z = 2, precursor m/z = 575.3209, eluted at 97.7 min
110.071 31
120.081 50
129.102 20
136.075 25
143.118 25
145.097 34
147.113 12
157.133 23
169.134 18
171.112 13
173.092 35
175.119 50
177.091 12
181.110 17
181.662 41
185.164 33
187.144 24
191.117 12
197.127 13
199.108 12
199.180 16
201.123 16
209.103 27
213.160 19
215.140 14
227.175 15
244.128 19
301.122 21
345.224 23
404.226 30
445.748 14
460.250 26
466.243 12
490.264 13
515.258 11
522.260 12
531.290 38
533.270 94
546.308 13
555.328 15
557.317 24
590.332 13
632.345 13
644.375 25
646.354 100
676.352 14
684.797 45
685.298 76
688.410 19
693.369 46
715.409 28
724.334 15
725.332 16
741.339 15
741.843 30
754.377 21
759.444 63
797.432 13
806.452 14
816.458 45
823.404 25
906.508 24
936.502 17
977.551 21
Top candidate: TAAFAIPMLSK (secure)
Modified residues: none
Error: +0.8 ppm
Intensity explained: 18%
Cleavages seen: 5 of 10
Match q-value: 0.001
From protein: ATP-dependent RNA helicase DeaD (deaD, P9WH05)
Location: 64-74
Neutral mass: 1148.627 Da
Peaks accounted for: {"immonium F": 120.081, "y1-H2O": 129.102, "a2": 145.097, "y1": 147.113, "b2": 173.092, "b3": 244.128, "y6": 688.410, "y7": 759.444, "y8": 906.508, "y9": 977.551}

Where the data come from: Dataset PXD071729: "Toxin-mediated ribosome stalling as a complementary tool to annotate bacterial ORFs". Sampled organism(s): Mycobacterium tuberculosis H37Rv. Digestion of the proteins employed trypsin. These spectra were measured on Orbitrap Eclipse.